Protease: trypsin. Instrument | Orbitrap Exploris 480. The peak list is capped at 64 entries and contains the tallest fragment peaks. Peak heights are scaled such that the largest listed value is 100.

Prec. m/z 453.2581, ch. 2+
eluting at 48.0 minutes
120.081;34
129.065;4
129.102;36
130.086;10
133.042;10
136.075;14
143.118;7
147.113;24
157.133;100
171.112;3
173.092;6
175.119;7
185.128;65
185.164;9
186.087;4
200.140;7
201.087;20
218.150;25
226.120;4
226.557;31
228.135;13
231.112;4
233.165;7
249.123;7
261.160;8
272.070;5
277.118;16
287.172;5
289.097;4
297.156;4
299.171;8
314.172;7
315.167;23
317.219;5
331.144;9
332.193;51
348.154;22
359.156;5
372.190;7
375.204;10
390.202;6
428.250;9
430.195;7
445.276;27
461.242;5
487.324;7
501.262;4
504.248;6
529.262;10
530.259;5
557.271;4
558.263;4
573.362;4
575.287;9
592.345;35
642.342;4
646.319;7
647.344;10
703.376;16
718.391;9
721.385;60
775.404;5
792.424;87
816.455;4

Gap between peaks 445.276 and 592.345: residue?
The gap amounts to 147.069; the matching residue is phenylalanine (F) at residue mass 147.068.

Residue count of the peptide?
8 residues in total.

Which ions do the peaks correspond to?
[(147.113, "y1"), (218.150, "y2"), (332.193, "y3"), (445.276, "y4"), (592.345, "y5"), (721.385, "y6"), (792.424, "y7"), (185.128, "b2"), (314.172, "b3"), (461.242, "b4"), (129.102, "y1-H2O"), (130.086, "y1-NH3"), (200.140, "y2-H2O"), (315.167, "y3-NH3"), (428.250, "y4-NH3"), (703.376, "y6-H2O"), (775.404, "y7-NH3"), (157.133, "a2"), (173.092, "int. AE-CO"), (186.087, "int. NA"), (201.087, "int. AE"), (228.135, "int. LN"), (233.165, "int. FL-CO"), (249.123, "int. EF-CO"), (261.160, "int. FL"), (277.118, "int. EF"), (299.171, "int. LNA"), (348.154, "int. AEF"), (372.190, "int. EFL-H2O"), (375.204, "int. FLN"), (390.202, "int. EFL"), (504.248, "int. EFLN"), (120.081, "imm. F")]

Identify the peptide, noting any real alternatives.
IAEFLNAK (confidence 99%)
Probable second peptide in the scan: DKDAVLAC(+57.02)GLVAK, 3+, precursor 453.91. Ions: y3 317.219, b3 359.156, b4 430.195, y5 487.324, b5 529.262, b6 642.342, y7 718.391